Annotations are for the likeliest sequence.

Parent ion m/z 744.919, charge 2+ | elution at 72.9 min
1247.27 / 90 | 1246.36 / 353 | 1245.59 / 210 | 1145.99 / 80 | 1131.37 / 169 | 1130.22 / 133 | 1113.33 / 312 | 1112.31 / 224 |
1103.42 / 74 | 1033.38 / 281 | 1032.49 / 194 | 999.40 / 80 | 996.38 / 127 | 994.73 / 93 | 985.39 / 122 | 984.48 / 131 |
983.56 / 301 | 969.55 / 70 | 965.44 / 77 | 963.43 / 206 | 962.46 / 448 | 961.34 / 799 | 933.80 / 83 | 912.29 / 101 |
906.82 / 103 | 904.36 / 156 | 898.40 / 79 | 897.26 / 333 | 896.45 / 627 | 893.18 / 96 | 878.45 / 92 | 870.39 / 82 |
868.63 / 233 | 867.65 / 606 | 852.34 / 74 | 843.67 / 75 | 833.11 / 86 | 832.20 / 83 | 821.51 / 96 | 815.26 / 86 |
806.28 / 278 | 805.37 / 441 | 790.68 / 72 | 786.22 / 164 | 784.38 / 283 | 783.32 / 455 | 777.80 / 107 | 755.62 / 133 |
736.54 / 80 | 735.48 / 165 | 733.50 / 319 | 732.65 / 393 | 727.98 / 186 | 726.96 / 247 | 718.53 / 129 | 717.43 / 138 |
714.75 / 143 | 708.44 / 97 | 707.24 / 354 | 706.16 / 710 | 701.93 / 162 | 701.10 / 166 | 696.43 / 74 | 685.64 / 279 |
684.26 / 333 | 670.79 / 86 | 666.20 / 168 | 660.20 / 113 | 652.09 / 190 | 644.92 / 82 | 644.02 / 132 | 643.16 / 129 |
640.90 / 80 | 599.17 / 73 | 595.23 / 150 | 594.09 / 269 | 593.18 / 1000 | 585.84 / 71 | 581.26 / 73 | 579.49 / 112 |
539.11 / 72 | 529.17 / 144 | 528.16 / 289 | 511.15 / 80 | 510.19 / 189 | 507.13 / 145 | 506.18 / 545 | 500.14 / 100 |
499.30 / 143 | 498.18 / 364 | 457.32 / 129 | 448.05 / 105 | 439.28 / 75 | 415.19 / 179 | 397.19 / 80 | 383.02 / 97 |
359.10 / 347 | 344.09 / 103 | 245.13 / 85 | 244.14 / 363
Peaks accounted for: 244.14 y2, 344.09 b3, 359.10 y3, 439.28 b4-H2O, 457.32 b4, 506.18 y4, 507.13 y4 iso1, 510.19 b5-H2O, 511.15 b5-H2O iso1, 528.16 b5, 593.18 y5, 594.09 y5 iso1, 666.20 b7-H2O, 684.26 b7, 706.16 y6, 707.24 y6 iso1, 783.32 b8, 784.38 b8 iso1, 805.37 y7, 806.28 y7 iso1, 878.45 b9-H2O, 896.45 b9, 897.26 b9 iso1, 904.36 y8, 961.34 y9, 962.46 y9 iso1, 965.44 b10-H2O, 983.56 b10, 984.48 b10 iso1, 1032.49 y10, 1245.59 b12
Candidates, best first:
  ITEIAGVVLSFDPK 99%
Molecular formula: C69H113N15O21
Theoretical neutral mass: 1487.8235 Da
Bonds covered: 10 of 13

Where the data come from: The digest was prepared with trypsin. Fragmentation: CID. Fragment tolerance: 0.5 m/z.